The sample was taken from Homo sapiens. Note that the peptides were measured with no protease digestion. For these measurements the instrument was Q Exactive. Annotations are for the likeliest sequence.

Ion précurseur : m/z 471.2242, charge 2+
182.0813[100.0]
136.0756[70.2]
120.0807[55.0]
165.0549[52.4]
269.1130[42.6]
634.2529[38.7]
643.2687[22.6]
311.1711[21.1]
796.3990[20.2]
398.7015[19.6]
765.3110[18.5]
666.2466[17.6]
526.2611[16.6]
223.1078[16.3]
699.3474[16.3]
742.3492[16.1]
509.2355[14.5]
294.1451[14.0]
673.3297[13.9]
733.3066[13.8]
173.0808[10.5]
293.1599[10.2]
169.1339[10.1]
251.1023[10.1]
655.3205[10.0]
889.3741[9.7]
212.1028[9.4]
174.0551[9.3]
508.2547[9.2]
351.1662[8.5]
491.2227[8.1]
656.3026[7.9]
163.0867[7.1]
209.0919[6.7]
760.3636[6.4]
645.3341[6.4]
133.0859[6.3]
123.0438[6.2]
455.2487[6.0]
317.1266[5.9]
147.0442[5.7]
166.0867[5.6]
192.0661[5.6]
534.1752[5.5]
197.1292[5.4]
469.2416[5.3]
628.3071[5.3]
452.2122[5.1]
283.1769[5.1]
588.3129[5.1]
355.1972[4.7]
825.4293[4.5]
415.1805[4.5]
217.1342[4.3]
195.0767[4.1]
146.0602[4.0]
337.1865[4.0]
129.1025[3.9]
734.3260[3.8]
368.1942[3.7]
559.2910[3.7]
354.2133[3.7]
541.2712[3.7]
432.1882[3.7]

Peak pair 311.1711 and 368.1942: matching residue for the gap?
Gap: 57.0231 | Match: glycine (G) | Residue mass: 57.0215

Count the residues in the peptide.
A total of 9 residues.

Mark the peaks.
mz,ion
182.0813,y1 +Y
269.1130,y2 +S
212.1028,b2 +NP
311.1711,b3 +V
368.1942,b4 +G
469.2416,b5 +T
526.2611,b6 +G
673.3297,b7 +F
760.3636,b8 +S
251.1023,y2-H2O
195.0767,b2-NH3
293.1599,b3-H2O
294.1451,b3-NH3
351.1662,b4-NH3
452.2122,b5-NH3
508.2547,b6-H2O
509.2355,b6-NH3
655.3205,b7-H2O
656.3026,b7-NH3
742.3492,b8-H2O
283.1769,a3
645.3341,a7
169.1339,int(PV-CO)
197.1292,int(PV)
355.1972,int(PVGT)
559.2910,int(PVGTGF)
120.0807,imm. F
136.0756,imm. Y

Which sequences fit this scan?
  NPVGTGFSY (0.99)